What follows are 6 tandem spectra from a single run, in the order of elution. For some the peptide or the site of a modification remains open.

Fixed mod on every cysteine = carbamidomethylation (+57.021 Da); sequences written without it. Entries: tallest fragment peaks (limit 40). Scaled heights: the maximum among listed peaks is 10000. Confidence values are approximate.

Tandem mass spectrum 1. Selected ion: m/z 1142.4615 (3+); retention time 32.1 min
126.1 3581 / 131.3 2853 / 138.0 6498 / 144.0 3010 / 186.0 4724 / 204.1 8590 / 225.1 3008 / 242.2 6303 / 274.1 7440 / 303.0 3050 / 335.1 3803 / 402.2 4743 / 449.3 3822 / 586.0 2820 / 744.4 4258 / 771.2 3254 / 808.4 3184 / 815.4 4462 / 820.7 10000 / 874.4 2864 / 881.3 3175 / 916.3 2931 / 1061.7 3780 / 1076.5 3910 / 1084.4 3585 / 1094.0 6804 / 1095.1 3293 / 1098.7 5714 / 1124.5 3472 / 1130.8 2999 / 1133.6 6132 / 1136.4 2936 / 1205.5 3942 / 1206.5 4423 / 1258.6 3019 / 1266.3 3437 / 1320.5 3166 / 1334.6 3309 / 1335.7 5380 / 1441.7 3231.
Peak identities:
mz,ion
335.1,y2
449.3,y3
744.4,y6
815.4,y7
916.3,y8
1076.5,y9
1205.5,y10
1320.5,y11
1094.0,y18++
1266.3,y21++
242.2,b2
402.2,b3
874.4,b15++
1084.4,b28+++
225.1,y3++ or b2-NH3
1136.4,prec-H2O+++
Interpretation: IQCAAGYEQ(+0.98)SEHNVCQDIDECTAGTHNCR via the M+1 peak, possible, 45% / IQCAAGYEQSEHNVCQ(+0.98)DIDECTAGTHNCR via the M+1 peak, possible, 45%
Species: Homo sapiens

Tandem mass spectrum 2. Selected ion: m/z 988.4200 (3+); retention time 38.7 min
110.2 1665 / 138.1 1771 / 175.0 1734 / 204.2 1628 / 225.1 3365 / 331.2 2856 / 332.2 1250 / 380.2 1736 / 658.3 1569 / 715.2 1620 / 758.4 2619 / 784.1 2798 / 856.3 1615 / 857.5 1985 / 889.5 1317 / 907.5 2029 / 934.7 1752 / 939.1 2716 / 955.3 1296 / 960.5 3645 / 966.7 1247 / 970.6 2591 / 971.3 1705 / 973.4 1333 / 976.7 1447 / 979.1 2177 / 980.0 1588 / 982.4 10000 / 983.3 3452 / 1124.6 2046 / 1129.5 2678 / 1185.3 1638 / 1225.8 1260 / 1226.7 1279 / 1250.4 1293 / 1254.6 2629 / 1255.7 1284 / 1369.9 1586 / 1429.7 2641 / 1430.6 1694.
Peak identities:
mz,ion
175.0,y1
856.3,y7
1129.5,y10
1429.7,y13
784.1,y14++
857.5,y15++
939.1,y16++
1124.6,y20++
1225.8,y22++
1369.9,y24++
225.1,b2
715.2,b6
973.4,b9
955.3,b9-H2O
758.4,b13-H2O++
982.4,prec-H2O+++
110.2,imm H
1430.6,y13 isotope
Interpretation: HSCQSDGNSIYFHGNEGSEFNFATTR via the M+1 peak, probable, 90%
Mods: only the fixed ones
Share of listed intensity explained: 52%
Bonds covered: 11 of 25
Species: Homo sapiens

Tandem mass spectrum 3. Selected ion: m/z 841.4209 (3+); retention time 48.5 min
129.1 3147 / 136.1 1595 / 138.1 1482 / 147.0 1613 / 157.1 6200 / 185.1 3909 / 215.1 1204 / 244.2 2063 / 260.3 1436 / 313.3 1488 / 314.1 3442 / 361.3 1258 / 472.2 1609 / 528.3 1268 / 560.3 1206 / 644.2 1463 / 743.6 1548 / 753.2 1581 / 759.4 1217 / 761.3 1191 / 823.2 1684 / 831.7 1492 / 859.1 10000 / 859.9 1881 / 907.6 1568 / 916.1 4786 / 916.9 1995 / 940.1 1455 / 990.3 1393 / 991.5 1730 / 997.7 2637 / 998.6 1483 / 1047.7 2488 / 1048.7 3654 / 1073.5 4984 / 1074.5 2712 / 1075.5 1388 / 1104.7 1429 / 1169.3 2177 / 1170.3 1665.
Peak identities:
mz,ion
147.0,y1
260.3,y2
361.3,y3
1073.5,y10
753.2,y14++
859.1,y16++
916.1,y17++
997.7,y18++
1048.7,y19++
1169.3,y21++
185.1,b2
313.3,b3
129.1,y1-H2O
907.6,y17-H2O++
157.1,a2
136.1,imm Y
1074.5,y10 isotope
Interpretation: AIQLTYN(+0.98)PDESSKPNMIDAATLK via the M+1 peak, possible, 60% / AIQ(+0.98)LTYNPDESSKPNMIDAATLK via the M+1 peak, unlikely, 30%
Species: Homo sapiens

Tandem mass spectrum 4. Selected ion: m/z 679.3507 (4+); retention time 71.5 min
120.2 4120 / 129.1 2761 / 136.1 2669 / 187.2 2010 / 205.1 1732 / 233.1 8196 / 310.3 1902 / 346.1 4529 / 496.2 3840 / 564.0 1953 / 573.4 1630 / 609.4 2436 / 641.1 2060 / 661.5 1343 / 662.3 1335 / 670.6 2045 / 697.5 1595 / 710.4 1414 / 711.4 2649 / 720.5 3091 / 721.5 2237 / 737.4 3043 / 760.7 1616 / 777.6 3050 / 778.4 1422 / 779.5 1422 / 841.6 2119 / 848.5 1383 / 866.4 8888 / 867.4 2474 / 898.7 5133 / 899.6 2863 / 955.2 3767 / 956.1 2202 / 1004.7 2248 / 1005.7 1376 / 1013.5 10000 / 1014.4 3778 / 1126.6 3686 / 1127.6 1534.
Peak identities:
mz,ion
573.4,y5
641.1,y11++
720.5,y12++
777.6,y13++
841.6,y14++
898.7,y15++
955.2,y16++
1004.7,y17++
136.1,imm Y
Interpretation: EDYLSVVLNQLCVLHEKTPVSDR, probable, 90%
Mods: only the fixed ones
Error: -0.3 ppm
Share of listed intensity explained: 22%
Bonds covered: 8 of 22
Species: Homo sapiens

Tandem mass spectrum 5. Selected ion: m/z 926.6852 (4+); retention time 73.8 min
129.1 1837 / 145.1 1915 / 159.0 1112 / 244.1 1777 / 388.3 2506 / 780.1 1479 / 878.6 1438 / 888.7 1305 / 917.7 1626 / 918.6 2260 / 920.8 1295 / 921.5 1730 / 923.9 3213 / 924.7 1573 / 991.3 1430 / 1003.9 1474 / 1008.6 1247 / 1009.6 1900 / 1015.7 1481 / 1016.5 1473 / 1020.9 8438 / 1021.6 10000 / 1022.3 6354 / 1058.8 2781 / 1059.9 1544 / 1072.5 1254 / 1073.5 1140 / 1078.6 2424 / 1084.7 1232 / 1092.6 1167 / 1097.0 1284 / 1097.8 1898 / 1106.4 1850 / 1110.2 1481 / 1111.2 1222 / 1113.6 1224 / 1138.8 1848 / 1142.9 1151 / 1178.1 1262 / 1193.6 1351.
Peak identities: none made
Interpretation: unidentified

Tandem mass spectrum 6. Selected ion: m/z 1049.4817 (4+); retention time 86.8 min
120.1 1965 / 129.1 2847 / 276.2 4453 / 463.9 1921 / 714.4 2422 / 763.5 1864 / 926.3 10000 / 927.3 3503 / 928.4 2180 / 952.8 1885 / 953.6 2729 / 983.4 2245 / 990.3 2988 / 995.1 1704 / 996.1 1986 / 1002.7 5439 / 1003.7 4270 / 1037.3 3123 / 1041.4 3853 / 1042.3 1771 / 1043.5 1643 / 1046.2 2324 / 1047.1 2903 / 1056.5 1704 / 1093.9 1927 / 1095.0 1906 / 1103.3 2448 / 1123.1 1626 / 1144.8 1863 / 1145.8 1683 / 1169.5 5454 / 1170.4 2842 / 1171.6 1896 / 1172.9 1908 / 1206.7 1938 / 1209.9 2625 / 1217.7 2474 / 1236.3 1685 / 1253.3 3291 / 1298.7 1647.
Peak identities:
mz,ion
714.4,y5
926.3,y7
463.9,y7++
1041.4,y8
1169.5,y10
1298.7,y11
1002.7,b18++
1046.2,b19++
1217.7,b22++
1253.3,b23++
1037.3,b19-H2O++
276.2,y2 or b2
996.1,y26+++ or y17++
120.1,imm F
927.3,y7 isotope
1042.3,y8 isotope
1170.4,y10 isotope
Interpretation: KFPSGTFEQVSQLVKEVVSLTEACCAEGADPDCYDTR via the M+1 peak, probable, 85%
Mods: only the fixed ones
Share of listed intensity explained: 54%
Bonds covered: 9 of 36
Species: Homo sapiens

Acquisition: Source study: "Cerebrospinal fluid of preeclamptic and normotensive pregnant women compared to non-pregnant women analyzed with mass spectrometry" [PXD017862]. The material is from Homo sapiens. The sample: material: cerebrospinal fluid; clinical group: non-pregnant. The sample was digested using trypsin. Instrument: Orbitrap Fusion Lumos; fragmentation: HCD. MS2 resolution: low (0.5 m/z tolerance).